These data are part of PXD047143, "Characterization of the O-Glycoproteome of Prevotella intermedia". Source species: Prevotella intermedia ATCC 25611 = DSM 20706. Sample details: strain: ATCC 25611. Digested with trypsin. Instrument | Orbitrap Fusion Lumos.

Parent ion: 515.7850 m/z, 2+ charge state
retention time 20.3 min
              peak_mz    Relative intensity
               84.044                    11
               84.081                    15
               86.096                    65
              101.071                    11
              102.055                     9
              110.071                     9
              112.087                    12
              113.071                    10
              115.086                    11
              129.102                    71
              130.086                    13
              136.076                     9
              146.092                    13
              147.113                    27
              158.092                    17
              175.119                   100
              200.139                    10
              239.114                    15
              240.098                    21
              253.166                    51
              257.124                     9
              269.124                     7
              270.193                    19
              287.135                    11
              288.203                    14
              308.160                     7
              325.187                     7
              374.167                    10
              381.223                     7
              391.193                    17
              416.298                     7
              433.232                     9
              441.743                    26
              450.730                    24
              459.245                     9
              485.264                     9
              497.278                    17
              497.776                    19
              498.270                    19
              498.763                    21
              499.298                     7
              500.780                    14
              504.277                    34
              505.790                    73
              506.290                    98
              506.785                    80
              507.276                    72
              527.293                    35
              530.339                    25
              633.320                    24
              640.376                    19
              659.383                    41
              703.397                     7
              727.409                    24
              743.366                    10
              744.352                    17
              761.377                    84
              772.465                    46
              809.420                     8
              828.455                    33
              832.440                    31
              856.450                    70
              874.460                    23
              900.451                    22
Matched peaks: y1+ +R 175.119, y3+ +SE 391.193, y4+ +L 504.277, y5+ +E 633.320, y6+ +Q 761.377, y7++ +R 459.245, b2+ +LR 270.193, b4+ +QE 527.293, b5+ +L 640.376, b6+ +S 727.409, b7+ +E 856.450, y1-NH3+ 158.092, y2-NH3+ 287.135, y3-NH3+ 374.167, y5-H2O++ 308.160, y6-H2O+ 743.366, y6-NH3+ 744.352, y7-NH3+ 900.451, y7-NH3++ 450.730, b2-NH3+ 253.166, b3-NH3+ 381.223, a4+ 499.298, a7+ 828.455, precursor-H2O++ 506.785, precursor-NH3++ 507.276, imm E-H2O 84.044, imm L/I 86.096, imm Q 101.071, imm E 102.055, imm R-NH3 112.087
Interpretation: LRQELSER (99%)
Calculated mass: 1029.5567 Da
Precursor mass error: -1.2 ppm
Matched intensity: 55%
Cleavages seen: 7 of 7
Precursor neutral mass: 1029.555 Da
Probably mixed in: QQIENLRK/2 at m/z 514.80, with y1+ 147.113, b2+ 257.124, y3+ 416.298, y4+ 530.339, y5+ 659.383, y6+ 772.465